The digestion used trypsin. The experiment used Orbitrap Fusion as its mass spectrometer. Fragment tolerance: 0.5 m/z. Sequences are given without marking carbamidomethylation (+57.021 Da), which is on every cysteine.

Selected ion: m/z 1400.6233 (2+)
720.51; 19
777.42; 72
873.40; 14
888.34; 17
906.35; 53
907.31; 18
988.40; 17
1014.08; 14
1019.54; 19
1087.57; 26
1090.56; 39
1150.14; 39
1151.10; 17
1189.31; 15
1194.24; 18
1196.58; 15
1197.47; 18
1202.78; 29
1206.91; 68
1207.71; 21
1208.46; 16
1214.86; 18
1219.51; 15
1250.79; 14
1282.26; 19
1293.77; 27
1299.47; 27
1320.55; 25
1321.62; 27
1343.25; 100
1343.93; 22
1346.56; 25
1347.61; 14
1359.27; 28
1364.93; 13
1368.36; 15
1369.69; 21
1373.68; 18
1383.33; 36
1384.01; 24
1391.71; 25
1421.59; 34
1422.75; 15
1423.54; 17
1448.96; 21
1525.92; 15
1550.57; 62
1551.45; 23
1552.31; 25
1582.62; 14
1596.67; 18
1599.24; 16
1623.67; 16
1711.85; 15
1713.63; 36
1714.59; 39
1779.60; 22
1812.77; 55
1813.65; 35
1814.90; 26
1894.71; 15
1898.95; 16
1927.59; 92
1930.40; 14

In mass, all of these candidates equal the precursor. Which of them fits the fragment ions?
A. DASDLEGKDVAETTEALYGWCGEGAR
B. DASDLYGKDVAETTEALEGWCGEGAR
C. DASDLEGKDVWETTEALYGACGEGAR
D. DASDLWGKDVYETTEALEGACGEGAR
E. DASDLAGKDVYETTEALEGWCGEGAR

Final answer: D, DASDLWGKDVYETTEALEGACGEGAR. Matched b and y ions: 5 for A, 4 for B, 5 for C, 20 for D and 6 for E.

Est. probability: 99%
Interpreted peaks: 720.51 (y7); 777.42 (y8 +G); 906.35 (y9 +E); 1019.54 (y10 +L); 1090.56 (y11 +A); 1219.51 (y12 +E); 1320.55 (y13 +T); 1421.59 (y14 +T); 1550.57 (y15 +E); 1713.63 (y16 +Y); 1812.77 (y17 +V); 1927.59 (y18 +D); 1150.14 (y21++ +WGK); 1206.91 (y22++ +L); 1343.25 (y25++ +ASD); 873.40 (b8); 988.40 (b9 +D); 1087.57 (b10 +V); 1894.71 (b17); 888.34 (y9-H2O); 1391.71 (parent-H2O++); 907.31 (y9 isotope); 1422.75 (y14 isotope); 1551.45 (y15 isotope); 1714.59 (y16 isotope); 1813.65 (y17 isotope)